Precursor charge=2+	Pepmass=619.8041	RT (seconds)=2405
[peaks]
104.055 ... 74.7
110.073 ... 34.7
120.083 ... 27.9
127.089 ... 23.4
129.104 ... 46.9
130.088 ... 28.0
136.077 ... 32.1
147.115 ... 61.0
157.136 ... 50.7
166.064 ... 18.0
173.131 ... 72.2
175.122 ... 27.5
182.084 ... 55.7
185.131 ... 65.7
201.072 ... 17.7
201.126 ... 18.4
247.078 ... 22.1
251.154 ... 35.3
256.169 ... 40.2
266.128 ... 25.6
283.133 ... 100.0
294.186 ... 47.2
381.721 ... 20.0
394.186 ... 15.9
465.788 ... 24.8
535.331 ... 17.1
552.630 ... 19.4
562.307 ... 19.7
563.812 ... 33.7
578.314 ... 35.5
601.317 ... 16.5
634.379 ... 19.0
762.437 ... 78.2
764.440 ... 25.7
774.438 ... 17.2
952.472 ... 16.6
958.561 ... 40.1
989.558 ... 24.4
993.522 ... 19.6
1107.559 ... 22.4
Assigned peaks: 147.12 = y1 +K, 294.19 = y2 +F, 535.33 = y4 +QL, 764.44 = y6 +TQ, 1107.56 = y9 +N[+0.9840]NN, 247.08 = b2 +MN[+0.9840], 129.10 = y1-H2O, 130.09 = y1-NH3, 104.06 = Imm-M, 120.08 = Imm-F
Assignment: MN[+0.9840]NNTQQLFK
Match probability: 85%
Competing matches: MNN[+0.9840]NTQQLFK (prob. 5%); MNNN[+0.9840]TQQLFK (prob. 5%)
The doubt is over which residue is modified.
Calculated monoisotopic mass: 1237.5761 Da
Mass error: +14.1 ppm
Explained intensity: 27%
Cleavages seen: 6 of 9
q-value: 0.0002
Measured neutral mass: 1237.594 Da
Order taken from the database: T5-Q6, Q7-L8

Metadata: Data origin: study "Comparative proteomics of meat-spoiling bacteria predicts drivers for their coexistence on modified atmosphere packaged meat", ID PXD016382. The sample: material: bacterial cells; medium: meat simulation medium; time: exponential growth phase. Proteolytic enzyme: trypsin. Acquired on Q Exactive HF-X with HCD.